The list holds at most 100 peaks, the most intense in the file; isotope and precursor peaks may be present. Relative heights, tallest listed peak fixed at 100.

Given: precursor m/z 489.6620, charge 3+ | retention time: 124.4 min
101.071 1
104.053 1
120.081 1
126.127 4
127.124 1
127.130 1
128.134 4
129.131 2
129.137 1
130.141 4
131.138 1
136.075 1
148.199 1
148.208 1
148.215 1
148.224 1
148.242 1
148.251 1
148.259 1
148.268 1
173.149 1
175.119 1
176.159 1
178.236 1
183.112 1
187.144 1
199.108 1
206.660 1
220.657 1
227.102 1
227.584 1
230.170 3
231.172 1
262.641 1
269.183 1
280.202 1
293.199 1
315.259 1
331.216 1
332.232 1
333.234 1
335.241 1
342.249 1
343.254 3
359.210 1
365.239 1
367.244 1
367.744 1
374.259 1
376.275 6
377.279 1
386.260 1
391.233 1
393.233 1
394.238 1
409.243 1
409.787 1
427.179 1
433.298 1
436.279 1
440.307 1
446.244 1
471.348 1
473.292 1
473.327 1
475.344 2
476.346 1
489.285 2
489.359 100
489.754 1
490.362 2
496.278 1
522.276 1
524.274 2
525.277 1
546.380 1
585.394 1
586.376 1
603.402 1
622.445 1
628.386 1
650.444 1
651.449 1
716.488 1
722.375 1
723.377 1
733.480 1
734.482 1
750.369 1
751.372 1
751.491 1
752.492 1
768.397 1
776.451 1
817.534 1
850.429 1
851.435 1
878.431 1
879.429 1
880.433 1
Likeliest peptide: [TMT6plex]-LPPITLQVK[TMT6plex] (secure)
Modified residues: a TMT 6/10/11-plex tag on the N-terminus and a TMT 6/10/11-plex tag on K9
Formula: C64[13C]8H125N13[15N]2O16
Precursor error: +0.3 ppm
Bond coverage: 7 of 8
From protein: Ladinin 1 (LAD1, A0ABI7W7V4)
Taxon: Felis catus
Precursor neutral mass: 1465.964 Da
Order not shown by the fragments: P3-I4
Ion assignments: 101.071 imm(Q), 126.127 reporter, 127.124 reporter, 127.130 reporter, 128.134 reporter, 129.131 reporter, 129.137 reporter, 130.141 reporter, 131.138 reporter, 230.170 whole tag, 231.172 whole tag iso1, 315.259 a1, 343.254 b1, 376.275 y1, 377.279 y1 iso1, 409.243 internal PPIT, 440.307 b2, 475.344 y2, 476.346 y2 iso1, 585.394 y3-H2O, 586.376 y3-NH3, 603.402 y3, 622.445 a4, 650.444 b4, 651.449 b4 iso1, 716.488 y4, 733.480 b5-H2O, 734.482 b5-H2O iso1, 751.491 b5, 752.492 b5 iso1, 817.534 y5

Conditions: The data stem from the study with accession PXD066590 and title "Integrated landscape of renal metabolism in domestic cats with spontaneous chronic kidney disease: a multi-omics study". The sample was taken from Felis catus. Peptides were produced with trypsin as the protease. Data were collected on Orbitrap Fusion Lumos.